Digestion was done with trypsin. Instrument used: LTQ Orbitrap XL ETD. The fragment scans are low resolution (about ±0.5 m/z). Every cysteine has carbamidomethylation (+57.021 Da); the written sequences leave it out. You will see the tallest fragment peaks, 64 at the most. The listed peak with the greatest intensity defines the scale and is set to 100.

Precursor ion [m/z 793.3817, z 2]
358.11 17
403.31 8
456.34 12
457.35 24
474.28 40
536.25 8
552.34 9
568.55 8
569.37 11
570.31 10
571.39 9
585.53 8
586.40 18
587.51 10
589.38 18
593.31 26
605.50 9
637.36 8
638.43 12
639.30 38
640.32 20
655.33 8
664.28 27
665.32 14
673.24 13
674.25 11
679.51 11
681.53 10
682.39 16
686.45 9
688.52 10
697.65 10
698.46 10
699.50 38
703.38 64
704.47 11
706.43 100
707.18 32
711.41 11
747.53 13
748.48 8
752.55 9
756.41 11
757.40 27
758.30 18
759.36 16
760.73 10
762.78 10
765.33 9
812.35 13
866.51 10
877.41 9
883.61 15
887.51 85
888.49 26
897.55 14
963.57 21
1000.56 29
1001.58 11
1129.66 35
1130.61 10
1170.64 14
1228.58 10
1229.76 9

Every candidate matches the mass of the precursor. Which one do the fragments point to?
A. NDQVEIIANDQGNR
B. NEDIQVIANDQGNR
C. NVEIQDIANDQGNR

Which one? A, NDQVEIIANDQGNR. b and y ions with a match: 13 for A, 7 for B and 10 for C.

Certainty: 99%
What each peak is:
- 358.11: b3+
- 456.34: y4-H2O+
- 457.35: b4+
- 474.28: y4+
- 568.55: b5-H2O+
- 569.37: b5-NH3+
- 586.40: b5+
- 589.38: y5+
- 681.53: b6-H2O+
- 682.39: b6-NH3+
- 686.45: y6-NH3+
- 699.50: b6+
- 703.38: y6+
- 704.47: y6+ isotope
- 756.41: y7-H2O+
- 757.40: y7-NH3+
- 812.35: b7+
- 866.51: b8-NH3+
- 883.61: b8+
- 887.51: y8+
- 888.49: y8+ isotope
- 1000.56: y9+
- 1001.58: y9+ isotope
- 1129.66: y10+
- 1130.61: y10+ isotope
- 1228.58: y11+
- 1229.76: y11+ isotope